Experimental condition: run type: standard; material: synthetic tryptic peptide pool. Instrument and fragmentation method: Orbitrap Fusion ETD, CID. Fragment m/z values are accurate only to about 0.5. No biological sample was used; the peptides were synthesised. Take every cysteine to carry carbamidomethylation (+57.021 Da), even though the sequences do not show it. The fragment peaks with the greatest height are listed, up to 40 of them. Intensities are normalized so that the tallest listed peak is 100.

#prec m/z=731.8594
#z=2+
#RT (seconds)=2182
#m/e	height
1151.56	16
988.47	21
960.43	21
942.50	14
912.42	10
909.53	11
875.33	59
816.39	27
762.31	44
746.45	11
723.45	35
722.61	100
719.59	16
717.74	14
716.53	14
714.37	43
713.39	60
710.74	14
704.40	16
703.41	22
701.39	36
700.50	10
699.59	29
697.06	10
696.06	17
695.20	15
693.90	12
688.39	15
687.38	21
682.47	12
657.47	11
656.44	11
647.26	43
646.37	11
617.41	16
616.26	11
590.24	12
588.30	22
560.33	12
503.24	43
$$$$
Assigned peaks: y4 (503.24); y5 (590.24); y6 (647.26); y7 (762.31); y8 (875.33); y9 (988.47); y10 (1151.56); b5 (588.30); b6 (701.39); b7 (816.39); b9 (960.43); b9-H2O (942.50); a5 (560.33); prec-H2O++ (722.61)
Sequence: PDVYLLDGSPCAR
Estimated confidence: 0.90
Runners-up: none
PTMs: only the fixed ones; Calculated monoisotopic mass: 1461.6922 Da; Precursor error: +8.2 ppm; Share of listed intensity explained: 50%; Backbone bonds with an ion: 7 of 12; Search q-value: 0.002; Measured neutral mass: 1461.704 Da; Termini: one end was not made by the enzyme; Residues the ladder does not order: P1-V3, P10-R13